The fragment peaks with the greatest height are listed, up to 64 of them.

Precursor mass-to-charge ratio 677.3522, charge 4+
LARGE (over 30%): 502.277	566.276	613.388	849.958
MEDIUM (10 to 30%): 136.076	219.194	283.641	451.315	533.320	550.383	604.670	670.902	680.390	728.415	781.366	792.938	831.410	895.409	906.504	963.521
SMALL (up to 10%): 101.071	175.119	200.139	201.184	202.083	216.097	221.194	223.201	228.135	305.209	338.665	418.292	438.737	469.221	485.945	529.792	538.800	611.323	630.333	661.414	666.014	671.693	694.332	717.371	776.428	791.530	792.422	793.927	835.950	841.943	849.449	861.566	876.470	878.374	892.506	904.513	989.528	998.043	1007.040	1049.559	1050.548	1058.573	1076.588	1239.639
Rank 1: [+304.2054]-LDFLK[+304.2054]DDENINSQPFM[+15.9949]R
Estimated probability: 99%
Modified residues: an iTRAQ 8-plex tag on the N-terminus, an iTRAQ 8-plex tag on K5 and oxidation on M16
Elemental formula: C105[13C]14H188N30[15N]2O37S
Cleavages seen: 14 of 16
Organism: Phaeodactylum tricornutum
Peptide ends: one end was not made by the enzyme
Ion assignments:
imm. Q 101.071
y_1+ 175.119
int NI-CO 200.139
int NS 202.083
int SQ 216.097
int NI 228.135
y_4++ 283.641
tag ion 305.209
b_1+ 418.292
y_3+ 469.221
y_4-CH4SO+ 502.277
b_2+ 533.320
y_4+ 566.276
b_5++ 613.388
y_5-CH4SO+ 630.333
int LK[+304.2054]D 661.414
b_6++ 670.902
b_3+ 680.390
y_5+ 694.332
y_6-CH4SO+ 717.371
b_7++ 728.415
y_6+ 781.366
b_8++ 792.938
y_7-CH4SO+ 831.410
b_9++ 849.958
y_7-NH3+ 878.374
y_7+ 895.409
b_10++ 906.504
b_11++ 963.521
b_12-H2O++ 998.043
b_12++ 1007.040

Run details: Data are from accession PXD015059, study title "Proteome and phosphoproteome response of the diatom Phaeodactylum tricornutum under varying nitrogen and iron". Organism(s): Phaeodactylum tricornutum. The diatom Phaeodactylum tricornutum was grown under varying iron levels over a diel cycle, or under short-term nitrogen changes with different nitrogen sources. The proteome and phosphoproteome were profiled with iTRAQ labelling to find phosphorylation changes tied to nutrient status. Sample details: material: cells. Peptides were generated by digestion with trypsin. These spectra were measured on LTQ Orbitrap Velos.